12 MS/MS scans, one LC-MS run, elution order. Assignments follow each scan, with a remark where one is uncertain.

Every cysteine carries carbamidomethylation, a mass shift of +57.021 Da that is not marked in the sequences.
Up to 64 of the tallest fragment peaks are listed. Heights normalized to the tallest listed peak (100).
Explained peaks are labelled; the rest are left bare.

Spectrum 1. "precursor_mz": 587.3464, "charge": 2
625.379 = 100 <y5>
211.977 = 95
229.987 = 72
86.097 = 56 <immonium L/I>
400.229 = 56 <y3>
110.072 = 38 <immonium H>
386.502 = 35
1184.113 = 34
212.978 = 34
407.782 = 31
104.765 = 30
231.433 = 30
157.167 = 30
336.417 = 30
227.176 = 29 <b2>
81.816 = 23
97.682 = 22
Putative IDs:
* ILANHPKPQR - 80%
* LLANHPKPQR - 10%
The sequence fits with Ile and with Leu.
Precursor neutral mass: 1172.678 Da

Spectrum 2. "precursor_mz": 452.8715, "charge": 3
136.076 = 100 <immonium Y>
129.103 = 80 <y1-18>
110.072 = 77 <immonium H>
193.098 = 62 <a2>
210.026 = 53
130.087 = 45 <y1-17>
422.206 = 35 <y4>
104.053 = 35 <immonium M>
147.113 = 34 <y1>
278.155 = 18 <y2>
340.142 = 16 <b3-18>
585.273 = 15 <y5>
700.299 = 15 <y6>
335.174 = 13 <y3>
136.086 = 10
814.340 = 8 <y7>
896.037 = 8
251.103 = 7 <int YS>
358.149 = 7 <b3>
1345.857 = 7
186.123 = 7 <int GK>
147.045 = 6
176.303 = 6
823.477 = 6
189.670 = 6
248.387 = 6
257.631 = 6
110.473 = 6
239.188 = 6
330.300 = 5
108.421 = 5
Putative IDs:
* GYHGKNDYSGMK - 99%
Modifications: none | Formula: C58H85N17O19S | Mass error: -0.1 ppm | Precursor neutral mass: 1355.593 Da

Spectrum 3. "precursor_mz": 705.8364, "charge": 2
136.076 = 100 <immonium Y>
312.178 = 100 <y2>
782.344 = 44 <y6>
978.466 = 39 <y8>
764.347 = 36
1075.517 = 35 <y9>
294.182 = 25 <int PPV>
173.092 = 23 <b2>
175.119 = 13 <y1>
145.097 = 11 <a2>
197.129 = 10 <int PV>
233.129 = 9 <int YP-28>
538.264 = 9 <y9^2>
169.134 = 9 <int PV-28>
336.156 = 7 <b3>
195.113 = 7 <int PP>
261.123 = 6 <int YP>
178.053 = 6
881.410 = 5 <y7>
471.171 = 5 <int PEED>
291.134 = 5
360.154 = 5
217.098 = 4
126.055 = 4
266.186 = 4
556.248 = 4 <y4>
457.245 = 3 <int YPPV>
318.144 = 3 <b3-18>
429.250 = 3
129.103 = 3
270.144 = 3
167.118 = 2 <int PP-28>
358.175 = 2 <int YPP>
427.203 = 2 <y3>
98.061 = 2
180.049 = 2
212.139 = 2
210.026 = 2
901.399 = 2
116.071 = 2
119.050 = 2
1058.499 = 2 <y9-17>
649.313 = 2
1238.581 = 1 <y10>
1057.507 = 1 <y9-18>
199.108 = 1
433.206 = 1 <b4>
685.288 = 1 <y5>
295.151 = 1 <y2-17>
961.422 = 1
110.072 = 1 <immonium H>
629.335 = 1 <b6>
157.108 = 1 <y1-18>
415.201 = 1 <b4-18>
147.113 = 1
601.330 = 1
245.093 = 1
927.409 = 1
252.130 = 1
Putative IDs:
* TAYPPVPEEDHR - 99%
Modifications: none | Formula: C62H91N17O21 | Mass error: +0.5 ppm | Precursor neutral mass: 1409.658 Da

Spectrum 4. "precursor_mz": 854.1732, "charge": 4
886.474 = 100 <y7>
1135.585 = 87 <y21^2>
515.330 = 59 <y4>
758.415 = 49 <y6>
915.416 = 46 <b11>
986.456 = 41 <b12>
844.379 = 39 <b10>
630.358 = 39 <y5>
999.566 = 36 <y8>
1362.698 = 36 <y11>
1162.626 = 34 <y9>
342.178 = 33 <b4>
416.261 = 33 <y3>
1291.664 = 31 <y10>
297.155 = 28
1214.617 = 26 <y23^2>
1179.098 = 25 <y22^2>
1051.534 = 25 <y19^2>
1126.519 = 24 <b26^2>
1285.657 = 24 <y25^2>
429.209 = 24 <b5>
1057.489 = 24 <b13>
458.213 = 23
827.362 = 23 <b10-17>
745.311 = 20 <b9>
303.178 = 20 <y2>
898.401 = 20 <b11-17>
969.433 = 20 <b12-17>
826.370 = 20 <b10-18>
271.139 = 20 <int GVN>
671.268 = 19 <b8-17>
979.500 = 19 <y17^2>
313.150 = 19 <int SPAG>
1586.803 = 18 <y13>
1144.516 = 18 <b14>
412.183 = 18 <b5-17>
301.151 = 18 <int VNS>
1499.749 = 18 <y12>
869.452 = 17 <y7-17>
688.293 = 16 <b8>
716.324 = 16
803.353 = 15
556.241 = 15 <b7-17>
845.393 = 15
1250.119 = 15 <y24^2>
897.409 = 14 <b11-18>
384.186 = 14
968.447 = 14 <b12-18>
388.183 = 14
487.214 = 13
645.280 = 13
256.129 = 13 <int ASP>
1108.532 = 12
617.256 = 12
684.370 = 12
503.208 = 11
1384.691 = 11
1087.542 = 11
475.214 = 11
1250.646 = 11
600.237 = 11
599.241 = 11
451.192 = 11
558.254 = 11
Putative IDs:
* AGVNSGSDGVAAASPAGSGVSKSHAEYIQQDVLQR - 99%
Modifications: none | Formula: C142H229N45O53 | Mass error: +0.9 ppm | Precursor neutral mass: 3412.664 Da

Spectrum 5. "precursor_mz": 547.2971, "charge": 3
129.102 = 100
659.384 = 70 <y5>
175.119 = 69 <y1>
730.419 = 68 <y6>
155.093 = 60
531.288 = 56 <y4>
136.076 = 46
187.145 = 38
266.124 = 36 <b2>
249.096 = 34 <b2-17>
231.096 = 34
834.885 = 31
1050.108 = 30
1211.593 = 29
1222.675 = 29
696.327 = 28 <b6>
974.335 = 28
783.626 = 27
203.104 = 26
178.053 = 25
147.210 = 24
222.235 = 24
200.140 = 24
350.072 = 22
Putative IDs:
* HQTLSETLAKELNR - 90%
Modifications: none | Formula: C69H118N22O24 | Mass error: +0.3 ppm | Precursor neutral mass: 1638.869 Da

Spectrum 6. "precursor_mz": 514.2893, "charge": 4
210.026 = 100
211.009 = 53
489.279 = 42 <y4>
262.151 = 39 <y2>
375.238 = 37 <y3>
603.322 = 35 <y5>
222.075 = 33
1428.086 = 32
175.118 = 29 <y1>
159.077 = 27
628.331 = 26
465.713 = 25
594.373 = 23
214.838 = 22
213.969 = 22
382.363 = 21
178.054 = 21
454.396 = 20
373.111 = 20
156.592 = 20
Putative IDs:
* KKNPMWKPTINLNNLSR - 90%
Modifications: none | Formula: C91H152N28O24S | Mass error: +1.3 ppm | Precursor neutral mass: 2053.128 Da

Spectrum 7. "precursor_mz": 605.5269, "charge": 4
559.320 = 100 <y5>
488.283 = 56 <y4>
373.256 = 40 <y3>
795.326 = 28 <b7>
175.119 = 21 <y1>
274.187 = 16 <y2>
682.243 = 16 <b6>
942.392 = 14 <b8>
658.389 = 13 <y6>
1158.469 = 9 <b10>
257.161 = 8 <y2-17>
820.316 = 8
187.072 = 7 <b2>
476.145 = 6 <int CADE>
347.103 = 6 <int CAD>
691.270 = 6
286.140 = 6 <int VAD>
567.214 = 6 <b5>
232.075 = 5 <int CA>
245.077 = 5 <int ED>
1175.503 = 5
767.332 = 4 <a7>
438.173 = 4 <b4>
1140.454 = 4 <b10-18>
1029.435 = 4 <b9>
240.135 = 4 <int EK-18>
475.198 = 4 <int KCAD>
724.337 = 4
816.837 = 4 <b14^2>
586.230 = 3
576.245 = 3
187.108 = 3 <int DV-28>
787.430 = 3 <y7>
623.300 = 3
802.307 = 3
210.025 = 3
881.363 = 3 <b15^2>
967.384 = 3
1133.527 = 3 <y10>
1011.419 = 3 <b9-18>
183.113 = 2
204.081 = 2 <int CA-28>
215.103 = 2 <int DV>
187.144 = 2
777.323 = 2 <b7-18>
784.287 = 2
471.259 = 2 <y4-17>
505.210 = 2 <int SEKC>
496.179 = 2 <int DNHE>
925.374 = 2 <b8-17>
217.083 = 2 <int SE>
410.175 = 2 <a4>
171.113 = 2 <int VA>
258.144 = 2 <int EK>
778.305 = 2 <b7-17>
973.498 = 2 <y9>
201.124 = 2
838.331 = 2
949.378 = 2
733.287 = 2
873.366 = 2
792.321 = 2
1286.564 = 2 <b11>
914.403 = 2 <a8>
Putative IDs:
* ADNHEDLFSEKCADEVADVVR - 99%
Modifications: only the fixed ones | Formula: C100H155N29O39S | Mass error: +1.1 ppm | Precursor neutral mass: 2418.078 Da

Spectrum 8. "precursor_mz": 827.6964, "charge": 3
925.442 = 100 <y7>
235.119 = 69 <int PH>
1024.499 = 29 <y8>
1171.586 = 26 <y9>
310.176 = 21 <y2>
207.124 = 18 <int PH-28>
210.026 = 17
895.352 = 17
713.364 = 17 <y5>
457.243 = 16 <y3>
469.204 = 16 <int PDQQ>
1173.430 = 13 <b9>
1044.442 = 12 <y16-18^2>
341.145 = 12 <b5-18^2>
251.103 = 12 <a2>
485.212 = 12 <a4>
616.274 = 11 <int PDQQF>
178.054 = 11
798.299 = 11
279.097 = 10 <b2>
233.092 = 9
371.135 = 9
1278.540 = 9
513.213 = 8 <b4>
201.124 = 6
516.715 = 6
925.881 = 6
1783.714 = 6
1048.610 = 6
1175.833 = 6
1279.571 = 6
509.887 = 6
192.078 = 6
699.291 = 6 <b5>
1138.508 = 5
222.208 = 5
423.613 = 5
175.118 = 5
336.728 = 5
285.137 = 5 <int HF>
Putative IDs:
* YDPHWECNAHFVPDQQFYK - 99%
Modifications: only the fixed ones | Formula: C115H149N29O32S | Mass error: +1.2 ppm | Precursor neutral mass: 2480.067 Da

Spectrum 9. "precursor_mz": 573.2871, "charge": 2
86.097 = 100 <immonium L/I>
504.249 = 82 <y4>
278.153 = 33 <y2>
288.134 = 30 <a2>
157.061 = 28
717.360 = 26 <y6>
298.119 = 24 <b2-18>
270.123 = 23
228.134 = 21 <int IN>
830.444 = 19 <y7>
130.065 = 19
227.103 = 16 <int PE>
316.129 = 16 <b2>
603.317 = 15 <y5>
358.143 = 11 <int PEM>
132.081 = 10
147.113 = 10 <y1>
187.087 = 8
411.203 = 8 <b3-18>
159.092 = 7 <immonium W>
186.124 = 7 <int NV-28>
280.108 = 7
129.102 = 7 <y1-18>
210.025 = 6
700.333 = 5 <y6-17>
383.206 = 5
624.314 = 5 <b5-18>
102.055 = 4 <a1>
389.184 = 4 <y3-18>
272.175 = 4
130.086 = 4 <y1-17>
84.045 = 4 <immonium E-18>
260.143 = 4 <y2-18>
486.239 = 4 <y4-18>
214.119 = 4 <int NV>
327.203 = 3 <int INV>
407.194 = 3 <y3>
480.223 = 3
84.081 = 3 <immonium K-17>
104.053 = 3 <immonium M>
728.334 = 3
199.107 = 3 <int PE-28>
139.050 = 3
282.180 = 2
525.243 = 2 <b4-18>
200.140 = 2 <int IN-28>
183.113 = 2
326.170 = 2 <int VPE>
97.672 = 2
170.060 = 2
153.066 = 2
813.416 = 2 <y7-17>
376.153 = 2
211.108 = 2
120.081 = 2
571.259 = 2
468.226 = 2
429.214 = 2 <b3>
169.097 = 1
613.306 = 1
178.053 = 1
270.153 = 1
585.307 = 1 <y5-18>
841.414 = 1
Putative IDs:
* EWINVPEMK - 99%
Modifications: none | Formula: C52H80N12O15S | Mass error: +0.8 ppm | Precursor neutral mass: 1144.560 Da

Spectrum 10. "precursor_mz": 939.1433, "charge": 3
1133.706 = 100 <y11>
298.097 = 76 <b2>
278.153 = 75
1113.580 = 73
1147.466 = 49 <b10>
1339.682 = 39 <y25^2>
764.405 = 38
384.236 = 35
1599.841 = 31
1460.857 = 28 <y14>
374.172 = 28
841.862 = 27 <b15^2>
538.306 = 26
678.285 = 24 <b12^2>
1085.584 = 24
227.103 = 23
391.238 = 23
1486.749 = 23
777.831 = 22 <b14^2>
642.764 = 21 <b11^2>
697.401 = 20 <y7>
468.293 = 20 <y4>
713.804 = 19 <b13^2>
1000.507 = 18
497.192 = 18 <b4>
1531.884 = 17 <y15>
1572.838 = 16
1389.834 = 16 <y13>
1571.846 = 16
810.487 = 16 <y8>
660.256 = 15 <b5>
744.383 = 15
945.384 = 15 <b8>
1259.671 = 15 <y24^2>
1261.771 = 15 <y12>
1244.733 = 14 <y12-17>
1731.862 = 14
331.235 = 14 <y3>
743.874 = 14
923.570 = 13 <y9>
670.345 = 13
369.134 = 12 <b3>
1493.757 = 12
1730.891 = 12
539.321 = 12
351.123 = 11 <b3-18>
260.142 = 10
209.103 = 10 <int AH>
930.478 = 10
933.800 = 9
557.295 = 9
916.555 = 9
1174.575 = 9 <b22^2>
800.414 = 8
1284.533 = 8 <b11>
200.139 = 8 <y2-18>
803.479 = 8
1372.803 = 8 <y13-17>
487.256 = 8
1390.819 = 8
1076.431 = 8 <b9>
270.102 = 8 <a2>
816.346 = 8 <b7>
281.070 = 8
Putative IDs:
* HCAQYGVEMAHAAQQPLLLSAAHLAK - 99%
Modifications: only the fixed ones | Formula: C123H195N37O35S2 | Mass error: +0.8 ppm | Precursor neutral mass: 2814.408 Da
Probably co-isolated: NLRPGYGQNLPEFIMK [z=2] - y2 278.153, b3 384.236, y3 391.238, y4 538.306, y6 764.405, b10 1113.580, b13 1486.749

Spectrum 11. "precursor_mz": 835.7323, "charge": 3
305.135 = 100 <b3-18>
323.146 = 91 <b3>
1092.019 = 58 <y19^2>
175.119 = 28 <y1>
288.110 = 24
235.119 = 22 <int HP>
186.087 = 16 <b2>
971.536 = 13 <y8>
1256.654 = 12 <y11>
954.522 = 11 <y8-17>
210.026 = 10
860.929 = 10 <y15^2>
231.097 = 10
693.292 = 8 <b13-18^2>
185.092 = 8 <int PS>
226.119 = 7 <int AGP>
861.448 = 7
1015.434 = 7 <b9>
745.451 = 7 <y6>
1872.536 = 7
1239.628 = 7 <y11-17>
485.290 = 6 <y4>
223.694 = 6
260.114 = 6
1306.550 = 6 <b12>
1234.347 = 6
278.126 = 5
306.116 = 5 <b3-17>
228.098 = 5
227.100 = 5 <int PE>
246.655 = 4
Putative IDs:
* GQHPSYDMVYAGPMPEIFPGRR - 90%
Modifications: none | Formula: C112H165N31O31S2 | Mass error: +0.9 ppm | Precursor neutral mass: 2504.175 Da

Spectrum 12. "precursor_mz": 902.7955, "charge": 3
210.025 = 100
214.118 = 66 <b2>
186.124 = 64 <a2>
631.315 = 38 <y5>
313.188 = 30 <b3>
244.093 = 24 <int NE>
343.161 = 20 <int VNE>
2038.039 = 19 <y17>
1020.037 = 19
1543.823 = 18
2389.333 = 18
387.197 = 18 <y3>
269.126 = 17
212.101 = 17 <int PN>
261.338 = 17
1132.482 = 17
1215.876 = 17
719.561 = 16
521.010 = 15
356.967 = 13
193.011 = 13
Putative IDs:
* NVVNELPNPWIDYVTHALPFPDR - 60%
* another sequence or form - 40%
Precursor neutral mass: 2705.365 Da

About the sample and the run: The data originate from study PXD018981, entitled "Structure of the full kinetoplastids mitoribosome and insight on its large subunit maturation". The study's record names Leishmania tarentolae and Trypanosoma cruzi cruzi. Cleavage enzyme: trypsin. The instrument used was Q Exactive.